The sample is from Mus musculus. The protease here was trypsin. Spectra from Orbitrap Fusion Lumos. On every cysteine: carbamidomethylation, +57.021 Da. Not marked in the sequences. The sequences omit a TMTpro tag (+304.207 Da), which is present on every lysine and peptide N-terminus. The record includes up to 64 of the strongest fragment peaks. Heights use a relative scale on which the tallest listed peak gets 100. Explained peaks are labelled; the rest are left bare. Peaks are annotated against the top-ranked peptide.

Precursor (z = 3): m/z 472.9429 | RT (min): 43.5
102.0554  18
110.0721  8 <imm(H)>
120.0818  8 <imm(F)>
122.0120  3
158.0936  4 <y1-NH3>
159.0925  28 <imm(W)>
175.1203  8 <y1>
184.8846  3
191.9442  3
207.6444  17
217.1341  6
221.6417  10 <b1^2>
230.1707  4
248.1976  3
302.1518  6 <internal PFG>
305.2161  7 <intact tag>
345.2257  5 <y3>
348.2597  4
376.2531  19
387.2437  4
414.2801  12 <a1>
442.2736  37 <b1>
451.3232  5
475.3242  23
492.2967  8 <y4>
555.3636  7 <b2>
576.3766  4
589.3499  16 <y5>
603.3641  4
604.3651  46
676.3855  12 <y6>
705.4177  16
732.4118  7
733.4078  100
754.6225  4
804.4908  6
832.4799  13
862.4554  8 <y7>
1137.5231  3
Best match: HLWSPFGLR (near certain, 99%)
PTMs: only the fixed ones
Chemical formula: C62[13C]7H102N16[15N]2O14
Calculated monoisotopic mass: 1415.7998 Da
Backbone bonds with an ion: 7 of 8
Protein: Mannosyl-oligosaccharide glucosidase (Mogs, Q80UM7)
Position in protein: 718-726
Protein's organism: Mus musculus
Precursor neutral mass: 1415.807 Da
Stretches of unproven order: G7-L8